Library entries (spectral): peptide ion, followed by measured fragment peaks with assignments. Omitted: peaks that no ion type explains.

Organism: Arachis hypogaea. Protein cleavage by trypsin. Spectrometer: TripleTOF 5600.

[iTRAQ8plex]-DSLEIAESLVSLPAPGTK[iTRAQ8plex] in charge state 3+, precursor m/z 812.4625
Mz 305.20 Int 1345 = y3 2+
Mz 305.22 Int 3332 = cleaved tag
Mz 344.72 Int 1332 = y4-H2O 2+
Mz 420.23 Int 3231 = b1
Mz 451.33 Int 6579 = y1
Mz 507.28 Int 1872 = b2
Mz 592.35 Int 1595 = a3
Mz 609.38 Int 2143 = y3
Mz 620.35 Int 3912 = b3
Mz 706.44 Int 2526 = y4
Mz 862.49 Int 3353 = b5
Mz 874.53 Int 10000 = y6
Mz 933.51 Int 5773 = b6
Mz 1062.56 Int 2011 = b7
Mz 1131.57 Int 2136 = b8-H2O
Mz 1149.60 Int 1476 = b8
Mz 1244.68 Int 2418 = b9-H2O
Mz 1262.69 Int 2158 = b9
Mz 1430.74 Int 2705 = b11-H2O
Assignment confidence: 99%

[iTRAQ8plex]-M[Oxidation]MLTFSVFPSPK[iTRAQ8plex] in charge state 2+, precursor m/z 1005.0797
Mz 451.31 Int 6064 = y1
Mz 452.25 Int 3350 = b1
Mz 548.38 Int 4832 = y2
Mz 696.37 Int 3299 = b3
Mz 715.43 Int 1943 = y4-NH3
Mz 732.45 Int 8474 = y4
Mz 797.41 Int 1665 = b4
Mz 879.53 Int 2424 = y5
Mz 967.52 Int 3017 = b6-CH4SO
Mz 973.05 Int 10000 = precursor-CH4SO 2+
Mz 978.58 Int 1798 = y6
Mz 996.06 Int 2086 = precursor-H2O 2+
Mz 1031.53 Int 2096 = b6
Mz 1048.57 Int 5919 = y7-NH3
Mz 1066.58 Int 1798 = b7-CH4SO
Mz 1112.57 Int 2414 = b7-H2O
Mz 1130.58 Int 3097 = b7
Mz 1213.66 Int 2080 = b8-CH4SO
Mz 1277.64 Int 5523 = b8
Mz 1313.75 Int 3082 = y9
Mz 1443.72 Int 2378 = b10-H2O
Assignment confidence: 95%